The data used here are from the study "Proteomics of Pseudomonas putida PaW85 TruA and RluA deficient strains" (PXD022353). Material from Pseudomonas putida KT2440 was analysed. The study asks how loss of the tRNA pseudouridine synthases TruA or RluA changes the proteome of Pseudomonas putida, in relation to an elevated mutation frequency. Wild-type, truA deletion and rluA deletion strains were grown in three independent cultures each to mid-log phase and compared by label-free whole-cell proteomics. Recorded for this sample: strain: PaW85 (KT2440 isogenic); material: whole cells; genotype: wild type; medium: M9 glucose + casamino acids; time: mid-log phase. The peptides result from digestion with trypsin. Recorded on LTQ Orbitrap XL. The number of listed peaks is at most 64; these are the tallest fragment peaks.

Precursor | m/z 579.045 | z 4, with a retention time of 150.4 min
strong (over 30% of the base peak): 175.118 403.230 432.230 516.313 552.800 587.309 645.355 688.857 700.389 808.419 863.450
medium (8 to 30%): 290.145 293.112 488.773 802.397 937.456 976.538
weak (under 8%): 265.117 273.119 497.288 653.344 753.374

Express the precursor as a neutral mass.
2312.151 Da. Working: subtract the proton mass 1.00728 from the m/z, then multiply by 4.

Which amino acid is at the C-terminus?
Arginine, R.

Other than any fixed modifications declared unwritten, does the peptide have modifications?
None to report.

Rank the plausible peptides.
AAGHHLLYLQSNAEYELIDR
ID confidence: 99%
Other possibilities: none

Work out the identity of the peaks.
| m/z | ion |
|---|---|
| 808.419 | y6+ |
| 516.313 | y4+ |
| 645.355 | y5+ |
| 403.230 | y3+ |
| 175.118 | y1+ |
| 863.450 | b8+ |
| 552.800 | b10++ |
| 587.309 | b6+ |
| 432.230 | b8++ |
| 700.389 | b7+ |
| 688.857 | b13++ |
| 976.538 | b9+ |
| 290.145 | y2+ |
| 488.773 | b9++ |
| 937.456 | y7+ |
| 293.112 | EY internal |
| 265.117 | EY-CO internal |
| 273.119 | y2-NH3+ |
| 753.374 | b14++ |
| 653.344 | b12++ |